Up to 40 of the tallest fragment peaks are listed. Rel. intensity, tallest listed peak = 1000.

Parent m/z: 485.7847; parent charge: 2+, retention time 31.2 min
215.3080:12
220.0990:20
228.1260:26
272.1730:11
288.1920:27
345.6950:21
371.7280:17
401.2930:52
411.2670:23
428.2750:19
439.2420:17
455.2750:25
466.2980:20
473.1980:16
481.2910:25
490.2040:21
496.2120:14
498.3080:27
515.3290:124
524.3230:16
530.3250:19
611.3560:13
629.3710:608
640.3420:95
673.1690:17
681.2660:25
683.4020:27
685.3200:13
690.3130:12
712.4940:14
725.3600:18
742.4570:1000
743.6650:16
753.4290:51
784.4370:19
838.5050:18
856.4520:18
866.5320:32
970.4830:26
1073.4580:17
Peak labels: 371.7280 y6²⁺; 401.2930 y3; 428.2750 y7²⁺; 498.3080 y4-NH3; 515.3290 y4; 629.3710 y5; 742.4570 y6; 838.5050 y7-NH3
Putative peptide: DIINNILR, probability 0.99
PTMs: none
Precursor error: -6.1 ppm
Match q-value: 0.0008
Neutral mass: 969.555 Da
Peptide ends: one end was not made by the enzyme
Order not shown by the fragments: I6-R8

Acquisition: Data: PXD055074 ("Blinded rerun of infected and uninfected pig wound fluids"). Organism(s): Sus scrofa domesticus. Conditions of this sample: material: wound fluid from dressing; time: 24 hours post infection (day 1); extract: endogenous peptides (30 kDa filtrate). Proteins were proteolysed with trypsin. Spectrometer: timsTOF HT.